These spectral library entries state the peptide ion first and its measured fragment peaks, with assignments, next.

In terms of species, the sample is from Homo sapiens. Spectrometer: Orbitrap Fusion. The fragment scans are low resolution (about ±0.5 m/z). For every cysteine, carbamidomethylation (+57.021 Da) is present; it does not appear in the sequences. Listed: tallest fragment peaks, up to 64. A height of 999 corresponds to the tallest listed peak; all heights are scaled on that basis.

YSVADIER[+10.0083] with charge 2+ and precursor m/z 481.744
112.11 22
119.04 37
120.02 67
129.04 49
136.02 999
137.01 81
143.07 24
155.15 24
157.01 34
159.07 85
167.09 36 y1-H2O
169.07 23
171.05 33
173.03 22
175.12 56
178.06 155
185.08 313 y1
187.07 55
199.18 67
201.09 30
215.06 23
216.09 24
223.08 310 a2
224.13 45
227.07 29
229.07 32
233.07 124 b2-H2O
242.94 36
251.03 164 b2
254.12 29
278.10 40
286.08 39
296.12 58 y2-H2O
300.10 47
314.19 35 y2
332.09 52 b3-H2O
333.22 27
371.18 27
373.14 39
409.15 29
426.28 40
427.21 363 y3
428.07 68 y3+i
525.25 26 y4-NH3
542.26 226 y4
543.30 62 y4+i
573.36 28
582.22 27
595.22 42 y5-H2O
608.90 106
609.68 31
613.31 488 y5
614.30 152 y5+i
663.21 32
665.46 87
666.26 29
712.37 372 y6
713.36 184 y6+i
778.37 23 b7
781.39 52 y7-H2O
798.44 28
799.42 454 y7
800.37 186 y7+i
809.35 32
Match confidence: firm, 99%

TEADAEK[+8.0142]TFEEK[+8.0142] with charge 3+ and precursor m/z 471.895
136.11 230
137.10 999 y1-H2O
140.09 402
141.05 191
155.13 531 y1
159.01 227
168.03 179
173.10 139
183.09 70
185.06 206
186.08 73
187.07 290
201.09 133
203.14 904 a2
204.12 97
207.14 209 y3^2
213.08 67 b2-H2O
221.20 104
231.08 366 b2
234.17 84
248.10 197
249.13 108
252.26 292
258.12 142
259.07 72
266.18 375 y2-H2O or y6^3
273.13 104
283.15 143
284.17 258 y2
298.13 91
301.18 217
341.17 75
378.10 93
387.11 71
390.31 63 y6-H2O^2
395.18 135 y3-H2O or y10^3
399.26 215 y6^2
413.17 92 y3
454.84 112 y7-H2O^2
496.33 82
499.33 197 y8^2
514.26 92
545.22 224
557.02 149 y9^2 or b10-H2O^2
560.27 205 y4
561.27 63 y4+i
592.43 260 y10^2
625.34 93
634.33 194
643.30 184 y5-H2O
647.65 85
661.34 307 y5
662.32 132 y5+i
664.32 135
665.41 85
692.29 147
708.38 65
714.42 73
779.42 68 y6-H2O
797.45 405 y6
798.47 123 y6+i
806.39 113
926.46 160 y7
997.51 139 y8
Match confidence: firm, 99%

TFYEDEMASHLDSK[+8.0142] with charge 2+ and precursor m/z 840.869
155.08 53 y1
176.09 45
177.11 39
221.15 999 a2
222.09 81
224.19 40 y2-H2O
230.12 39
242.13 199 y2
249.06 396 b2
250.06 39
265.06 95
277.04 86
283.18 57
293.12 102
294.13 108
296.09 44
298.20 41
311.10 52
330.14 41
348.22 45
357.17 112 y3
358.18 40
365.16 89
366.12 47
376.16 69
408.12 87
412.18 52 b3
431.14 107
441.20 61
453.21 71 y4-NH3
459.20 87
466.27 162
470.22 96 y4
477.32 50
512.20 45
524.24 43
530.26 113
548.25 63
565.32 57
607.32 145 y5
694.32 175 y6
695.28 70 y6+i
716.96 69 y12^2
765.39 182 y7
766.35 69 y7+i
784.31 46
823.37 111
896.40 146 y8
897.40 65 y8+i
899.32 64 b7-NH3
1007.42 43 y9-H2O
1025.41 119 y9
1026.47 68 y9+i
1122.48 40 y10-H2O
1140.46 265 y10
1141.46 144 y10+i
1191.40 53
1192.40 40
1251.50 79 y11-H2O
1252.53 63
1269.50 194 y11
1270.47 124 y11+i
1432.54 193 y12
1433.49 139 y12+i
Match confidence: firm, 99%

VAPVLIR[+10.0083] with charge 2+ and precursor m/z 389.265
86.13 167 L/I immonium
110.06 42
120.15 999
121.13 65
122.12 35
129.13 44
137.12 35
141.13 30
143.12 357 a2
144.09 31
156.12 22
157.10 27
158.05 25
159.09 31
167.08 54 y1-H2O
169.12 560
170.14 50
171.08 138 b2
175.10 117
184.12 25
185.12 365 y1
191.10 159
197.11 243
198.15 25
199.17 87
201.11 38
213.15 41
219.15 37
223.14 44
227.13 63
235.15 22
242.11 38
251.08 39
271.14 41
272.10 42
280.19 98 y2-H2O
288.21 478
289.17 50
298.21 125 y2
304.26 251 y5^2
310.24 161
311.22 27
343.13 25
376.26 26
393.25 68 y3-H2O
403.23 28
410.37 45
411.32 774 y3
412.26 83 y3+i
468.24 22
492.35 32 y4-H2O
509.29 40
510.37 709 y4
511.36 129 y4+i
559.34 111
560.32 31
589.35 52
606.36 26
607.40 543 y5
608.40 136 y5+i
630.32 89
631.26 30
678.41 59 y6
679.48 22 y6+i
Match confidence: firm, 99%

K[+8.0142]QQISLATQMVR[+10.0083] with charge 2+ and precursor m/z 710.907
137.09 526
183.09 101
185.08 295 y1
187.13 251
201.07 112
208.06 80
217.06 98
230.13 77
239.12 153
242.13 97
247.14 246 b2-H2O
248.14 181
249.10 106
257.11 93
265.18 112 b2
267.07 289 y2-NH3
334.17 76
348.19 98
352.14 383
366.16 83
375.25 134 b3-H2O
393.09 76 b3
415.16 73 y3
478.29 90 a4
481.19 180
499.25 73
586.33 142
604.28 746
634.03 179
642.40 90
644.33 162 y5
693.47 170
701.64 163
702.38 260
715.32 338 y6
716.32 81 y6+i
755.38 109
828.44 201 y7
842.47 622
857.42 93
915.46 860 y8
916.44 361 y8+i
941.50 954
942.49 95
985.51 72
1019.43 72
1028.55 615 y9
1029.53 234 y9+i
1052.52 88
1069.53 103
1070.54 999
1071.53 107
1106.46 141
1138.56 120 y10-H2O
1139.57 125 y10-NH3
1156.60 801 y10
1157.55 547 y10+i
1195.68 148
1196.60 90
1207.49 229
1267.50 124
1268.60 78
1284.67 307 y11
1285.65 199 y11+i
Match confidence: firm, 99%